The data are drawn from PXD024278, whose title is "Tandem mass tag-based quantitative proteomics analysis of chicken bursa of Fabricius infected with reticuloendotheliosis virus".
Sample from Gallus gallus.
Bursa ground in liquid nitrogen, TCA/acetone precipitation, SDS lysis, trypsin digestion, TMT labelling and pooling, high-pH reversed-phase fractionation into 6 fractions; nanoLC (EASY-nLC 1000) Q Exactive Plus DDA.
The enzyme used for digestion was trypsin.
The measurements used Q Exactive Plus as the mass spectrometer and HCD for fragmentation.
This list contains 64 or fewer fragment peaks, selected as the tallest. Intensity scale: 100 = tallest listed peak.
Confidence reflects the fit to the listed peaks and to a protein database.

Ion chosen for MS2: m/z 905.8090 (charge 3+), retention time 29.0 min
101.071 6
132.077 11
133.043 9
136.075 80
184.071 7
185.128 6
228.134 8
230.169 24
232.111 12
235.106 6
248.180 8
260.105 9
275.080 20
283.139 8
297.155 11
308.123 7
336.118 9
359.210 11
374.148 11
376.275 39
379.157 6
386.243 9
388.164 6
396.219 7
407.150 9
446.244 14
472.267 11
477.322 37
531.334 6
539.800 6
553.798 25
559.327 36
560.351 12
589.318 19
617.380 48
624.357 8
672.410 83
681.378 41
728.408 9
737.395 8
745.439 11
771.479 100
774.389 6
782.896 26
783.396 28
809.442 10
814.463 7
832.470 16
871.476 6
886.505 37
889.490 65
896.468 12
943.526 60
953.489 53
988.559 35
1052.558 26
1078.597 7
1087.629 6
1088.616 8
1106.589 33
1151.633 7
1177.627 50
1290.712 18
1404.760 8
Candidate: (+229.16)-ESILVN(+0.98)GYALNC(+57.02)VVGSQGM(+15.99)TK(+229.16)
Assignment confidence: very high
Monoisotopic mass: 2714.4025 Da | Mass error: +1.0 ppm | Explained intensity: 82% | Bonds covered: 20 of 20 | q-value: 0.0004 | Source protein: T-complex protein 1 subunit alpha (TCP1, Q5ZMG9) | Position in protein: 210-230 | Protein's organism: Gallus gallus | Precursor neutral mass: 2714.405 Da | Order not shown by the fragments: none
Fragment ions: 101.07 imm Q, 133.04 imm C(cam), 136.08 imm Y, 185.13 internal AL, 228.13 internal LN, 230.17 tag ion, 232.11 internal C(+57.02)V-CO, 235.11 internal YA, 260.11 internal C(+57.02)V, 275.08 internal NC(+57.02), 336.12 internal N(+0.98)GY, 359.21 b1, 374.15 internal NC(+57.02)V, 376.28 y1, 388.16 internal LNC(+57.02), 396.22 y5-H2O++, 446.24 b2, 477.32 y2, 531.33 a3, 559.33 b3, 617.38 y4-CH4SO, 624.36 y3, 672.41 b4, 681.38 y4, 745.44 y5-CH4SO, 771.48 b5, 809.44 y5, 832.47 y6-CH4SO, 886.51 b6, 889.49 y7-CH4SO, 896.47 y6, 943.53 b7, 953.49 y7, 988.56 y8-CH4SO, 1052.56 y8, 1078.60 a8, 1087.63 y9-CH4SO, 1106.59 b8, 1151.63 y9, 1177.63 b9, 1290.71 b10, 1404.76 b11